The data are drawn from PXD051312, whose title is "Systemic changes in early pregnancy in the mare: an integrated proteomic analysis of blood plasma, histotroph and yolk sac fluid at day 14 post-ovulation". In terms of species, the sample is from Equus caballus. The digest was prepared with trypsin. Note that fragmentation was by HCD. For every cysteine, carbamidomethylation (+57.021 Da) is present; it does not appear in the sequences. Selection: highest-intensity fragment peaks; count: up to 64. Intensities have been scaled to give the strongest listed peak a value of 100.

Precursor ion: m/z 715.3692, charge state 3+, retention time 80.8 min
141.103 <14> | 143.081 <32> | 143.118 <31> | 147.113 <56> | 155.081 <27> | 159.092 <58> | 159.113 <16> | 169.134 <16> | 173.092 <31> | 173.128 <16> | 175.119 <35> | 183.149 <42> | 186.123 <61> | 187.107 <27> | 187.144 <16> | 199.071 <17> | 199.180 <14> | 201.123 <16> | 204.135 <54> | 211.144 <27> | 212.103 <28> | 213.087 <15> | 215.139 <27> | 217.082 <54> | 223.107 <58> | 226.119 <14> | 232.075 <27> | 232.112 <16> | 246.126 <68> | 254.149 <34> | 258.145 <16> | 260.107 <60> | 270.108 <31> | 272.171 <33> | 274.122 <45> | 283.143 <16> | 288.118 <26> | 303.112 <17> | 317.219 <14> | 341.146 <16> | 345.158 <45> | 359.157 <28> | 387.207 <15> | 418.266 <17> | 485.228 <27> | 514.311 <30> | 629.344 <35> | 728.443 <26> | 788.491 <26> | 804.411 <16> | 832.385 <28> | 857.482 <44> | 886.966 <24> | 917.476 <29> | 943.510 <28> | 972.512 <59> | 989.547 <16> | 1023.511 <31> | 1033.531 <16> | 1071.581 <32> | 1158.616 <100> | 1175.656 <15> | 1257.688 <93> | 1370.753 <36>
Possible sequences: {"AASEAACLIVSVDETIKNPR": "99%"}
Molecular formula: C90H154N26O32S; Error: -4.0 ppm; Matched intensity: 37%; Bonds covered: 12 of 19; Protein: T-complex protein 1 subunit eta (CCT7, A0A9L0R3C5); Measured neutral mass: 2143.086 Da; Termini: one end was not made by the enzyme
Assigned peaks: y10 1158.62, y11 1257.69, y8 972.51, internal-ACL 345.16, y7 857.48, y12 1370.75, y11++ 629.34, y1 175.12, y2 272.17, y9 1071.58, b2 143.08, internal-ASE-H2O 270.11, y4 514.31, b3-H2O 212.10, b4 359.16, y6 728.44, internal-ASE 288.12, internal-AAC 303.11, b4-H2O 341.15, internal-CLI 387.21